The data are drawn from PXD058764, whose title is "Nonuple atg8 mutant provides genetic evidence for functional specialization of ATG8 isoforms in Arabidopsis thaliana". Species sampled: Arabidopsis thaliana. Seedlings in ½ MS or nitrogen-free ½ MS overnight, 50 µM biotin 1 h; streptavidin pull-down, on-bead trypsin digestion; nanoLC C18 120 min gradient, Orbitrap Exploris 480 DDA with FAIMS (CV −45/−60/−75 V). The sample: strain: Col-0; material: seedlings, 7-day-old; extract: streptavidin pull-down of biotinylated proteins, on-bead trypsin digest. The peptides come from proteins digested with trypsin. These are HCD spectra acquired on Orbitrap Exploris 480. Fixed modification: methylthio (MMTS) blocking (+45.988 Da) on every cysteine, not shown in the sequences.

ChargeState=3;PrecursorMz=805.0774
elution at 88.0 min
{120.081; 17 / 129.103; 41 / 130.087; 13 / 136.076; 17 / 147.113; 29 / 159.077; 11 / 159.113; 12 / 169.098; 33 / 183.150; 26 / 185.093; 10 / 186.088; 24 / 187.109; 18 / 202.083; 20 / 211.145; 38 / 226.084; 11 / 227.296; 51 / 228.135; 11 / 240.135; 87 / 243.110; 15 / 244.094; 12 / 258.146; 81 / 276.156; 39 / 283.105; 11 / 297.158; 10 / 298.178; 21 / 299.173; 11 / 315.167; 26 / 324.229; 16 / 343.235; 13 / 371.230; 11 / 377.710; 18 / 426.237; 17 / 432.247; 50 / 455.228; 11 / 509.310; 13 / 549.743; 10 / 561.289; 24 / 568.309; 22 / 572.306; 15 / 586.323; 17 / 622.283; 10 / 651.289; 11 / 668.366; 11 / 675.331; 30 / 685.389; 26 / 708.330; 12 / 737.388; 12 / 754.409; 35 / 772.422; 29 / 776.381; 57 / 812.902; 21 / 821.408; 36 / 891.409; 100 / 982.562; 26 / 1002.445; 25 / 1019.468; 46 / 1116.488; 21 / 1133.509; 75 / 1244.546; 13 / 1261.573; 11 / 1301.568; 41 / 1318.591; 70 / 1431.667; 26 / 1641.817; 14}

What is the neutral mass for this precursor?
2412.210 Da = 3 × (m/z − 1.00728).

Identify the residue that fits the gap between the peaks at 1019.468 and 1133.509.
Measured gap 114.041 versus residue mass 114.043: a match to asparagine (N).

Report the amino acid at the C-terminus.
Lysine, symbol K.

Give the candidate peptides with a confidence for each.
VSALSNLSPLLGQNQDTNEGVEK, probability 99%

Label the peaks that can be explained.
- y8, 891.409
- b3-H2O, 240.135
- b3, 258.146
- y10, 1133.509
- y12, 1318.591
- y7, 776.381
- y4, 432.247
- y9, 1019.468
- y1-H2O, 129.103
- y12-NH3, 1301.568
- y2, 276.156
- int PL, 211.145
- y15++, 821.408
- b8-H2O, 754.409
- b2-H2O, 169.098
- y6, 675.331
- b8, 772.422
- y1, 147.113
- int LSN, 315.167
- b10, 982.562
- int PL-CO, 183.150
- b7, 685.389
- y13, 1431.667
- y9-NH3, 1002.445
- y5, 561.289
- int GQ, 186.088
- int LSP, 298.178
- y10-NH3, 1116.488
- y15-NH3++, 812.902
- int SN, 202.083
- b2, 187.109
- int PLL, 324.229
- int QN, 243.110
- b6, 572.306
- y15, 1641.817
- y1-NH3, 130.087
- a4, 343.235
- y11-NH3, 1244.546
- int PLLGQ, 509.310
- a2, 159.113
- int QD, 244.094
- b7-NH3, 668.366
- int LGQ, 299.173
- b4, 371.230
- y11, 1261.573
- int SA, 159.077
- y12-NH3++, 651.289
- int NL, 228.135
- int LSN-H2O, 297.158
- y11-H2O++, 622.283
- int SP, 185.093

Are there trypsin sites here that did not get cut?
No, none.

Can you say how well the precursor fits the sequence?
Against the calculated m/z of 805.0784, the error is -1.2 ppm.

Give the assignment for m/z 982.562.
m/z 982.562 is b10: the first 10 residues (VSALSNLSPL), charge 1+.